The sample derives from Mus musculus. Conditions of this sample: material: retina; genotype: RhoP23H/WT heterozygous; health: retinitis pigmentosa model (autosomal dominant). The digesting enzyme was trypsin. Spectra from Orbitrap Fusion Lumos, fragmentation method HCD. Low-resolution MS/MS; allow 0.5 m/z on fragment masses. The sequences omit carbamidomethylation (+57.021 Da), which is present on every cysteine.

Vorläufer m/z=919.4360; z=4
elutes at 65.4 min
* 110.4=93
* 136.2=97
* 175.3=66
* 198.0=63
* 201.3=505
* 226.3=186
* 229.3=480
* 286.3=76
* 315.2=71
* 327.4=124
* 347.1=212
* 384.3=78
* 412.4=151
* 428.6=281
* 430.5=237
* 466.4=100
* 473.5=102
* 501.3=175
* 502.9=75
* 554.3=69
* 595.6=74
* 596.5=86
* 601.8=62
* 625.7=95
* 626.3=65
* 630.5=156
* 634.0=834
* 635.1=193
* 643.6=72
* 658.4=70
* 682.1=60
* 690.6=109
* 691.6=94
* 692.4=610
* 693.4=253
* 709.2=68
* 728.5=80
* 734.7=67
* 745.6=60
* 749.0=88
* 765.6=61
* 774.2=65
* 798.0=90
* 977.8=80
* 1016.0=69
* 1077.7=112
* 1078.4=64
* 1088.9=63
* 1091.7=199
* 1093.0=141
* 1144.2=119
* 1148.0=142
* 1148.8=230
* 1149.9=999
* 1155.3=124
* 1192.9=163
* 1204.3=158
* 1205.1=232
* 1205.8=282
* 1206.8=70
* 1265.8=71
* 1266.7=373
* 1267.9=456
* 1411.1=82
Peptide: VEGGTWAVYERPNFSGHMYILPQGEYPEYQR picked at isotope +1 (prob. 0.80)
Neutral mass: 3673.715 Da (M+1 peak)
Peaks accounted for: 175.3 -> y1, 466.4 -> y3, 595.6 -> y4, 692.4 -> y5, 347.1 -> y5^2, 428.6 -> y6^2, 1266.7 -> y10, 634.0 -> y10^2, 1016.0 -> y25^3, 1077.7 -> y26^3, 229.3 -> b2, 630.5 -> b6, 1091.7 -> b19^2, 728.5 -> b19^3, 201.3 -> a2, 110.4 -> imm. H, 136.2 -> imm. Y, 693.4 -> y5+i